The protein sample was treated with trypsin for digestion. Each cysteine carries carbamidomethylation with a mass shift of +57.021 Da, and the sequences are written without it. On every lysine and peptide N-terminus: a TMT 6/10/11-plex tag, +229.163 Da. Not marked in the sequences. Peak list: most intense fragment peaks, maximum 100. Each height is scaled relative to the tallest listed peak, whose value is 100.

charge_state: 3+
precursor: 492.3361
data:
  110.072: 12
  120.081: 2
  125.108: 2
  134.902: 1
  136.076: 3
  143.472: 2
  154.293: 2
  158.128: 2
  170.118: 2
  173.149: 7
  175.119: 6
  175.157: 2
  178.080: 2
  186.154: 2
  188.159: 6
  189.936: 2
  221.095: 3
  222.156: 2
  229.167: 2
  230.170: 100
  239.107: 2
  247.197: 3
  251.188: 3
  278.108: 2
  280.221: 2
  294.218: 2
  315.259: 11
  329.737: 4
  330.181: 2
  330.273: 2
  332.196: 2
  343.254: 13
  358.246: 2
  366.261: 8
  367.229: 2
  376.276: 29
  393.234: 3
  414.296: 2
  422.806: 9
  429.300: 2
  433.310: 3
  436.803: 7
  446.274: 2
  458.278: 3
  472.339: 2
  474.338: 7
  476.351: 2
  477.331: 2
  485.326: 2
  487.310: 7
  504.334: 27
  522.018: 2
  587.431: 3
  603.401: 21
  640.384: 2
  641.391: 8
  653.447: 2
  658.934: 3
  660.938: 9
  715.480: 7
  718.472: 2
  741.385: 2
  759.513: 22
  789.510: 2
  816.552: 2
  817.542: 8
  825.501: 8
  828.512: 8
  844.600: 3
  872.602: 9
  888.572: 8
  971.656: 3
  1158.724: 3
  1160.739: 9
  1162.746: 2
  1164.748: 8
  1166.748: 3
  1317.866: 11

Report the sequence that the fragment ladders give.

The 3+ precursor at m/z 492.3361 corresponds to a neutral mass of 1473.986 Da.

y series, reading in from the C-terminus, initial value water plus a proton (19.018):
y1 376.276: +357.258 = K(+229.16)
y2 504.334: +128.058 = Q
y3 603.401: +99.067 = V
y5 817.542: +214.141 = a gap (could be L/I + T, in either order)
y6 888.572: +71.030 = A
Interval from the last y ion to the full peptide (MH+): 586.42 = K(+229.16) with the terminal +229.16

For the b series, read from the N-terminus and start from a proton (1.007):
b1 587.431: +586.424 = K(+229.16) with the terminal +229.16
b3 759.513: +172.082 = a gap (could be A + T, in either order)
b4 872.602: +113.089 = L/I
b5 971.656: +99.054 = V
Last b -> MH+ - H2O (whole peptide): 485.33 = a gap (could be K(+229.16) + Q, in either order)

The complement of y 817.542 lies 101.05 from b 759.513: T

matched_peptide = KATIVQK; calculated_mass = 1473.985 Da. The mass differences alone cannot distinguish L from I.

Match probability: 0.95
Peak labels: 376.276 = y1, 504.334 = y2, 603.401 = y3, 817.542 = y5, 888.572 = y6, 587.431 = b1, 294.218 = b1++, 329.737 = b2++, 759.513 = b3, 872.602 = b4, 436.803 = b4++, 971.656 = b5, 487.310 = y2-NH3, 477.331 = b5-H2O++, 844.600 = a4, 230.170 = whole tag